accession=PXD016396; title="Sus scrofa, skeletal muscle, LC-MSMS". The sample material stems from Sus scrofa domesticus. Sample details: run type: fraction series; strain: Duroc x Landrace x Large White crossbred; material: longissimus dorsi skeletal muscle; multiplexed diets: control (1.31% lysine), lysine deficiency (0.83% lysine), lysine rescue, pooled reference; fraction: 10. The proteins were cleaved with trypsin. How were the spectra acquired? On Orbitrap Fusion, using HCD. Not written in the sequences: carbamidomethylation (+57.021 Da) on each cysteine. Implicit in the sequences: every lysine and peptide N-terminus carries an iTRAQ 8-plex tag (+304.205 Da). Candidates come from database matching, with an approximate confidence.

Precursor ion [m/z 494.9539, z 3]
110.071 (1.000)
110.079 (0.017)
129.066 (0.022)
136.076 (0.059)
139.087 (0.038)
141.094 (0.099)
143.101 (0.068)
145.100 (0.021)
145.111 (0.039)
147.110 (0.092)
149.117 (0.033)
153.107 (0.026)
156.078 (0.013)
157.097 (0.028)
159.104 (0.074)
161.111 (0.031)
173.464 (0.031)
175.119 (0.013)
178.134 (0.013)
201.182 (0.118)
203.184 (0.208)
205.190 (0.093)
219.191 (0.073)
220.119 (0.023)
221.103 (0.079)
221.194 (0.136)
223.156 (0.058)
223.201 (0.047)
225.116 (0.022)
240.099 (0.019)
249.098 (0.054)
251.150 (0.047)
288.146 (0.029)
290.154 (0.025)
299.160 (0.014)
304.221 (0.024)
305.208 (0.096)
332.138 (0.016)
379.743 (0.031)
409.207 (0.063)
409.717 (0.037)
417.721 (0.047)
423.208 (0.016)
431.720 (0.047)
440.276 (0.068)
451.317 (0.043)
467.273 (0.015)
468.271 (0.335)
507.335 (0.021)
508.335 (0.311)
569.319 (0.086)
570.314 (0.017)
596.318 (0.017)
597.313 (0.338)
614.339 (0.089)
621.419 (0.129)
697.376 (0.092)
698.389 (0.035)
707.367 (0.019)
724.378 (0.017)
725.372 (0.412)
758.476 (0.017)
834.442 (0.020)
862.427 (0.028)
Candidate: YEQHLGK
Posterior probability: 99%
Calculated mass: 1481.8452 Da | Mass error: -3.6 ppm | Intensity explained: 62% | Cleavages seen: 6 of 6 | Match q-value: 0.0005 | Order not fixed by the main ion series: none
Peak assignments:
110.071 (1.000) (imm H)
110.079 (0.017) (?)
129.066 (0.022) (?)
136.076 (0.059) (imm Y)
139.087 (0.038) (?)
141.094 (0.099) (?)
143.101 (0.068) (?)
145.100 (0.021) (?)
145.111 (0.039) (?)
147.110 (0.092) (?)
149.117 (0.033) (?)
153.107 (0.026) (?)
156.078 (0.013) (?)
157.097 (0.028) (?)
159.104 (0.074) (?)
161.111 (0.031) (?)
173.464 (0.031) (?)
175.119 (0.013) (?)
178.134 (0.013) (?)
201.182 (0.118) (?)
203.184 (0.208) (?)
205.190 (0.093) (?)
219.191 (0.073) (?)
220.119 (0.023) (?)
221.103 (0.079) (?)
221.194 (0.136) (?)
223.156 (0.058) (internal HL-CO)
223.201 (0.047) (?)
225.116 (0.022) (?)
240.099 (0.019) (?)
249.098 (0.054) (?)
251.150 (0.047) (internal HL)
288.146 (0.029) (?)
290.154 (0.025) (?)
299.160 (0.014) (?)
304.221 (0.024) (?)
305.208 (0.096) (intact tag)
332.138 (0.016) (?)
379.743 (0.031) (y4++)
409.207 (0.063) (?)
409.717 (0.037) (?)
417.721 (0.047) (?)
423.208 (0.016) (b4-NH3++)
431.720 (0.047) (b4++)
440.276 (0.068) (a1+)
451.317 (0.043) (y1+)
467.273 (0.015) (?)
468.271 (0.335) (b1+)
507.335 (0.021) (?)
508.335 (0.311) (y2+)
569.319 (0.086) (a2+)
570.314 (0.017) (?)
596.318 (0.017) (?)
597.313 (0.338) (b2+)
614.339 (0.089) (?)
621.419 (0.129) (y3+)
697.376 (0.092) (a3+)
698.389 (0.035) (?)
707.367 (0.019) (b3-H2O+)
724.378 (0.017) (?)
725.372 (0.412) (b3+)
758.476 (0.017) (y4+)
834.442 (0.020) (?)
862.427 (0.028) (b4+)